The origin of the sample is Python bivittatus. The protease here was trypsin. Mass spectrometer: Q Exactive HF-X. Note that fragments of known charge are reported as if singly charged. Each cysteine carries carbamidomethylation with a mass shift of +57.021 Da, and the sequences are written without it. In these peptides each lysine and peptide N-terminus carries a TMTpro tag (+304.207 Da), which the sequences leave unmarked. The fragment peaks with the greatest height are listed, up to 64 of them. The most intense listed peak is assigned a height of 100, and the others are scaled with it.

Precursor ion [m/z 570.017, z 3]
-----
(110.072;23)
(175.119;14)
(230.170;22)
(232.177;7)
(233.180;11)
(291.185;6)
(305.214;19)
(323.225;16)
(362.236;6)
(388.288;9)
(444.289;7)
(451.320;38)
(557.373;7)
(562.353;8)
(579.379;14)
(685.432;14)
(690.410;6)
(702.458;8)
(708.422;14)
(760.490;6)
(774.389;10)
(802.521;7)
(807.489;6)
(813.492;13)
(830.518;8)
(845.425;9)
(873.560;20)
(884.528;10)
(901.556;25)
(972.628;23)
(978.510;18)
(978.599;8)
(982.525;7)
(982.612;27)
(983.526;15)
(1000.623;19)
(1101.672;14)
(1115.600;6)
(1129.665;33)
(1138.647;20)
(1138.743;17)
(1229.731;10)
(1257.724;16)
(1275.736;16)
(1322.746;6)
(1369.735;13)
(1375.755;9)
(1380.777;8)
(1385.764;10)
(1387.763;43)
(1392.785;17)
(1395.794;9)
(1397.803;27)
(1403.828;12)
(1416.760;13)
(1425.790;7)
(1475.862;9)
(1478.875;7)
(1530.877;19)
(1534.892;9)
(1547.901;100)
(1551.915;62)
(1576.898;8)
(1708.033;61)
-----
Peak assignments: 451.32 (y1 +K), 579.38 (y2 +Q), 708.42 (y3 +E), 807.49 (y4 +V), 702.46 (b3 +RIQ), 830.52 (b4 +Q), 901.56 (b5 +A), 1000.62 (b6 +V), 1129.67 (b7 +E), 1257.72 (b8 +Q), 562.35 (y2-NH3), 690.41 (y3-H2O), 557.37 (b2-NH3), 685.43 (b3-NH3), 813.49 (b4-NH3), 884.53 (b5-NH3), 982.61 (b6-H2O), 802.52 (a4), 873.56 (a5), 972.63 (a6), 1101.67 (a7), 1229.73 (a8), 1708.03 (p), 305.21 (whole tag)
Top hit: RIQQAVEQK
Confidence in the match: 99%
Modified residues: only the fixed ones; Formula: C62[13C]14H132N18[15N]4O21; Intensity explained: 40%; Bonds covered: 6 of 8; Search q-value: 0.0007; Source protein: Alpha-enolase (LOC103048343, A0A9F2WH56); Position in protein: 327-335; Taxon: Python bivittatus; Residues whose order the peaks leave open: R1-Q3